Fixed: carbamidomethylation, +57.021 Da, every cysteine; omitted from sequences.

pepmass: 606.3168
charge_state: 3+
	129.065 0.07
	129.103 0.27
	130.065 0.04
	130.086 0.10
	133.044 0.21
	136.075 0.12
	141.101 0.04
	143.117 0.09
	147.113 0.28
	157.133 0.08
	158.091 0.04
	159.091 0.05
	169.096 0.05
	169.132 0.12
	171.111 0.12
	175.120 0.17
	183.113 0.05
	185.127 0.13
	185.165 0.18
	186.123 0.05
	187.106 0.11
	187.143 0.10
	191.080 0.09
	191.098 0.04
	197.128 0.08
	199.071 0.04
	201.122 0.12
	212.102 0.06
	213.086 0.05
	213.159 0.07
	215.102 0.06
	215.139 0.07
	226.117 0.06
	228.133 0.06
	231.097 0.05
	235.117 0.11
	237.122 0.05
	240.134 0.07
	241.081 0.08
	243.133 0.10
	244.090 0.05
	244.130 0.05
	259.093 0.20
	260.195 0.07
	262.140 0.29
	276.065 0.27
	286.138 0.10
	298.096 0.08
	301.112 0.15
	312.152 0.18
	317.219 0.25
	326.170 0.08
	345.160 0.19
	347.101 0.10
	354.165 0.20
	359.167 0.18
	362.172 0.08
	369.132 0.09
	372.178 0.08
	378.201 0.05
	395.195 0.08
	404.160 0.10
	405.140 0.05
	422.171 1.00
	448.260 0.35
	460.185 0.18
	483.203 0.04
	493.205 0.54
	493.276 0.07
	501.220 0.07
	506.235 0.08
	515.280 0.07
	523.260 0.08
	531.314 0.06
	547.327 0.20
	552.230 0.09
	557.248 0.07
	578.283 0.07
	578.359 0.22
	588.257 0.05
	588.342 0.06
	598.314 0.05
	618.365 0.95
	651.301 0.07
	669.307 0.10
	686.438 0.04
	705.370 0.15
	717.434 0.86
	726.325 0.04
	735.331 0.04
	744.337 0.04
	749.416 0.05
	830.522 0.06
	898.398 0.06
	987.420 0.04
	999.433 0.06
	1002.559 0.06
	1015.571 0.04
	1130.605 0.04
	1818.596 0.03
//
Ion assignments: y1-H2O = 129.10 | y1-NH3 = 130.09 | y1 = 147.11 | internal SVG-H2O = 226.12 | internal VGA = 228.13 | a2 = 231.10 | b2-H2O = 241.08 | internal SVG = 244.13 | b2 = 259.09 | y2 = 260.20 | internal GDI = 286.14 | internal GAGD = 301.11 | y3 = 317.22 | b3-H2O = 354.17 | b3 = 372.18 | y4 = 448.26 | b4-H2O = 483.20 | y10-NH3 2+ = 493.28 | b4 = 501.22 | y5 = 547.33 | b5 = 588.26 | y6 = 618.37 | b6-H2O = 669.31 | y7 = 717.43 | b7-H2O = 726.33 | b7 = 744.34 | y8 = 830.52 | b10 = 987.42 | y10 = 1002.56
Match: EEIESVGAGDIVAVMGLK
Match confidence: firm
Modifications: none
Formula: C78H133N19O28S
Monoisotopic mass: 1815.9288 Da
Precursor error: -0.1 ppm
Bonds covered: 14 of 17
Source protein: Elongation factor G (fusA1, A0ABY3Z3I9)
Neutral mass: 1815.929 Da
Stretches of unproven order: V6-G7, G9-D10

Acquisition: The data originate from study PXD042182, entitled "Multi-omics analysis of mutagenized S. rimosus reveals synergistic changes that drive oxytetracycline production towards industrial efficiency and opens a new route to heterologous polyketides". The analysed material came from Streptomyces rimosus subsp. rimosus. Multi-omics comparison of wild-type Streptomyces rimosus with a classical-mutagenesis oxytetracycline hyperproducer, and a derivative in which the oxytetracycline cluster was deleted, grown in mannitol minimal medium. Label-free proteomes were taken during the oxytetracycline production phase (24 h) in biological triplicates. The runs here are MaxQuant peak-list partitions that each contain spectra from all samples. Conditions of this sample: material: cells. Enzyme: trypsin. Tandem mass spectra were obtained on Q Exactive HF. Fragment m/z values are singly charged equivalents where a charge could be assigned, and as recorded otherwise.